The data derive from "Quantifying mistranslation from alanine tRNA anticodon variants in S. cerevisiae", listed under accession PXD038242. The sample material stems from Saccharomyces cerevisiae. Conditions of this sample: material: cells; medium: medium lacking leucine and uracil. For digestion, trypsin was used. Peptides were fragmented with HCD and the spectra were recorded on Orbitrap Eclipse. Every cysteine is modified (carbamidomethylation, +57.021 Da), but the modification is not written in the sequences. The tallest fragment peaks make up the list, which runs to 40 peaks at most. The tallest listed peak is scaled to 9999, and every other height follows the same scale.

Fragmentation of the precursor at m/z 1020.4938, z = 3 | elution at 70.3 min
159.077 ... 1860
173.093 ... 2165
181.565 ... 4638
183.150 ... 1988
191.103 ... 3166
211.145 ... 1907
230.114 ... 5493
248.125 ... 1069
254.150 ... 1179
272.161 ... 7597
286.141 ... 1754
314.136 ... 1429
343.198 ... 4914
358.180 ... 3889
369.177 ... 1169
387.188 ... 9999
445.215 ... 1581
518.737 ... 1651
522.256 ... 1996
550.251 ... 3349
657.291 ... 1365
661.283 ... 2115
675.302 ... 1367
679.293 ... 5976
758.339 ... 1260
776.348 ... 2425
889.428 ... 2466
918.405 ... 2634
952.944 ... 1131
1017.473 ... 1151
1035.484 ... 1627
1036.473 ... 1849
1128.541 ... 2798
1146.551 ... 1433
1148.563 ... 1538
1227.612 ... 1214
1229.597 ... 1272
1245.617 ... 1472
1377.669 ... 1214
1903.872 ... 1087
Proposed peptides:
- TK[+42.0106]DYEPLM[+15.9949]STETPLPLHNDNSGTVLGTA (prob. 60%)
- [+42.0106]-TKDYEPLM[+15.9949]STETPLPLHNDNSGTVLGTA (prob. 30%)
From protein: Rhomboid-type serine protease 2 (RBD2, Q12270)
Neutral mass: 3058.460 Da
Fragment ions for the leading candidate: 387.188 = b3+, 272.161 = b2+, 679.293 = b5+, 230.114 = y3-H2O+, 343.198 = y4-H2O+, 358.180 = internal-PLM[+15.9949], 550.251 = b4+, 191.103 = y2+, 889.428 = b7+, 776.348 = b6+, 173.093 = y2-H2O+, 661.283 = b5-H2O+, 522.256 = a4+, 183.150 = internal-PL-CO, 211.145 = internal-PL, 159.077 = internal-GT, 1036.473 = b8+, 286.141 = internal-K[+42.0106]D, 518.737 = b8++, 445.215 = b7++, 675.302 = internal-PLM[+15.9949]STE, 758.339 = b6-H2O+, 1377.669 = y14-H2O+, 254.150 = b2-H2O+, 369.177 = b3-H2O+, 248.125 = y3+